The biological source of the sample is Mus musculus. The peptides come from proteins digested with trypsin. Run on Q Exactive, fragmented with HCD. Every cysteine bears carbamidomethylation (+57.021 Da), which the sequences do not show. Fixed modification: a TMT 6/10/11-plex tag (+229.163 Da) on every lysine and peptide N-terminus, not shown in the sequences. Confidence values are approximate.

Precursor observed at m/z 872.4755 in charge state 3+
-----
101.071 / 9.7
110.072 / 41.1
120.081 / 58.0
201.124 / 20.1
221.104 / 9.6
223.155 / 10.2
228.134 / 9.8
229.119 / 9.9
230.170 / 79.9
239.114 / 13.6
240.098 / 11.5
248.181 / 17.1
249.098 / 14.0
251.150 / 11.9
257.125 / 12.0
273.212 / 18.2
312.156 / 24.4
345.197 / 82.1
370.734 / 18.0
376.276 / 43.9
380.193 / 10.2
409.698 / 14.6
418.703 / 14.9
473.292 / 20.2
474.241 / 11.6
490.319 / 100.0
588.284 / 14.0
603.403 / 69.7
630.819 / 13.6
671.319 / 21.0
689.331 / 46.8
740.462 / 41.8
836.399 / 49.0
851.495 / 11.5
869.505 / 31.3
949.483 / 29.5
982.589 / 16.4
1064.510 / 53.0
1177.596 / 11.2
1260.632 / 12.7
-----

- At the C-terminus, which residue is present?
  K (lysine).

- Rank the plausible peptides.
  1. N[+0.9840]ENTFLDLTVQQIEHLNK | near certain

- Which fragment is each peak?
    376.276 y1+ +K
  490.319 y2+ +N
  603.403 y3+ +L
  740.462 y4+ +H
  370.734 y4++
  869.505 y5+ +E
  982.589 y6+ +I
  345.197 b1+ +N[+0.9840]
  474.241 b2+ +E
  588.284 b3+ +N
  689.331 b4+ +T
  836.399 b5+ +F
  949.483 b6+ +L
  1064.510 b7+ +D
  1177.596 b8+ +L
  473.292 y2-NH3+
  851.495 y5-H2O+
  671.319 b4-H2O+
  1260.632 b9-H2O+
  201.124 internal TV
  223.155 internal HL-CO
  228.134 internal VQ
  229.119 internal LD
  251.150 internal HL
  257.125 internal QQ
  380.193 internal IEH
  101.071 Imm-Q
  110.072 Imm-H
  120.081 Imm-F
  230.170 cleaved tag